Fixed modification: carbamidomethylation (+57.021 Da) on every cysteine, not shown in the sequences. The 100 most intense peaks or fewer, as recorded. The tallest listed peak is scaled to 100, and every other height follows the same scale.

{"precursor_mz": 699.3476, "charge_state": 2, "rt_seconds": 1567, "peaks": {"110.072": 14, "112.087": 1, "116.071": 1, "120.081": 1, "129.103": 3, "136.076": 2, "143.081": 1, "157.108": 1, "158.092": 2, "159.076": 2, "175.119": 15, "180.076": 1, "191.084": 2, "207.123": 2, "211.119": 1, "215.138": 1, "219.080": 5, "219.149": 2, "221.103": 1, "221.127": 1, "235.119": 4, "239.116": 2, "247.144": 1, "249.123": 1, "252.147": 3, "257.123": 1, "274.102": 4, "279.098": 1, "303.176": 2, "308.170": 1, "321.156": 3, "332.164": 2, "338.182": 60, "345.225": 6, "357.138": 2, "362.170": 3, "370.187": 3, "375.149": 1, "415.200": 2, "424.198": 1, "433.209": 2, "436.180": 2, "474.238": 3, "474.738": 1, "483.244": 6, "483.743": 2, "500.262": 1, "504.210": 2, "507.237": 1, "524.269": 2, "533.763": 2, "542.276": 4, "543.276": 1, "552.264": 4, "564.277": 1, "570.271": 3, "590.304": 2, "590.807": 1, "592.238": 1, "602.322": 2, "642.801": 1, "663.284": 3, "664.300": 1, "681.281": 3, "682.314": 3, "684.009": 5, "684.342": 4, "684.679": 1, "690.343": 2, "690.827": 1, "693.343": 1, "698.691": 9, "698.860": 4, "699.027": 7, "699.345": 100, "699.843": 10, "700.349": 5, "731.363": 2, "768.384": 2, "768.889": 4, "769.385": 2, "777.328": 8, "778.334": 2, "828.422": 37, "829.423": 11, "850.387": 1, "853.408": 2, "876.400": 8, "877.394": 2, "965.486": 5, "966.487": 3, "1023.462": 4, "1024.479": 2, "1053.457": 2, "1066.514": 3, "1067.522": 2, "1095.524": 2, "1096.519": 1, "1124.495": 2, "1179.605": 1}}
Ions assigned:
175.119	y1 +R
345.225	y3 +AV
602.322	y6 +AAD
731.363	y7 +E
828.422	y8 +P
965.486	y9 +H
483.244	y9++
1066.514	y10 +T
533.763	y10++
1179.605	y11 +L
590.304	y11++
219.080	b2 +SM
332.164	b3 +L
433.209	b4 +T
570.271	b5 +H
1053.457	b10
1124.495	b11 +A
157.108	y1-H2O
158.092	y1-NH3
474.238	y9-H2O++
415.200	b4-H2O
552.264	b5-H2O
191.084	a2
542.276	a5
690.343	precursor-H2O++
690.827	precursor-NH3++
699.345	precursor++
143.081	int(AA)
207.123	int(HP-CO)
215.138	int(LT)
235.119	int(HP)
110.072	imm. H
112.087	imm. R-NH3
474.738	y9-H2O++ isotope
483.743	y9++ isotope
543.276	a5 isotope
590.807	y11++ isotope
699.843	precursor++ isotope
700.349	precursor++ 2nd isotope
829.423	y8 isotope
966.487	y9 isotope
1067.522	y10 isotope
Top hit: SMLTHPEAADAVR
Confidence: 99%
Elemental formula: C58H96N18O20S
Calculated monoisotopic mass: 1396.6769 Da
Error: +2.7 ppm
From protein: TetR-family transcriptional regulator (FRAAL0621, Q0RT08)
Residues the ladder does not order: S1-M2, A8-D10

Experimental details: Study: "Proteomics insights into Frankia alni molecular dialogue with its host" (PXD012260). The origin of the sample is Frankia alni ACN14a. Digestion protease: trypsin. Mass spectrometer used: Q Exactive.